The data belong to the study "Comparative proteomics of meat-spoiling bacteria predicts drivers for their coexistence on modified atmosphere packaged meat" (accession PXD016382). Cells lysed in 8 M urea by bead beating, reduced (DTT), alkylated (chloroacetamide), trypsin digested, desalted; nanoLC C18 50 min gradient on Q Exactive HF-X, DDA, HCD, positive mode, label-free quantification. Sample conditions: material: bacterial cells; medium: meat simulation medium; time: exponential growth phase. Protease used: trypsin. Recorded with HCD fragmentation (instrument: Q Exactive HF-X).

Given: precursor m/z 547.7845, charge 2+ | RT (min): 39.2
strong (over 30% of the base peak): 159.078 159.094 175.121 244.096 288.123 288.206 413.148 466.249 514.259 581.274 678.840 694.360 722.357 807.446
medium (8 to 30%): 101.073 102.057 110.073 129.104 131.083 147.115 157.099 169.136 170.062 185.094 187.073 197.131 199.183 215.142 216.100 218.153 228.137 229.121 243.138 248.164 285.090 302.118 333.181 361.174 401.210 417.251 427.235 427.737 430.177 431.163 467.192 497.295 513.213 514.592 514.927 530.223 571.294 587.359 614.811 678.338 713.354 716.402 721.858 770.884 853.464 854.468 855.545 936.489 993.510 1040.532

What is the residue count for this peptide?
Residue count: 9.

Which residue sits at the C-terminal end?
Arginine, symbol R.

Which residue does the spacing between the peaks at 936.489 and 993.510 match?
Spacing 57.021 -> glycine (G), residue mass 57.021.

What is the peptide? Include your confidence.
{"TGELIDQYR": "very strong"}

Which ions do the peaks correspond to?
101.073 (imm Q) | 102.057 (imm E) | 131.083 (a2) | 159.078 (b2) | 175.121 (y1) | 288.123 (b3) | 401.210 (b4) | 466.249 (y3) | 581.274 (y4) | 694.360 (y5) | 807.446 (y6) | 936.489 (y7) | 993.510 (y8)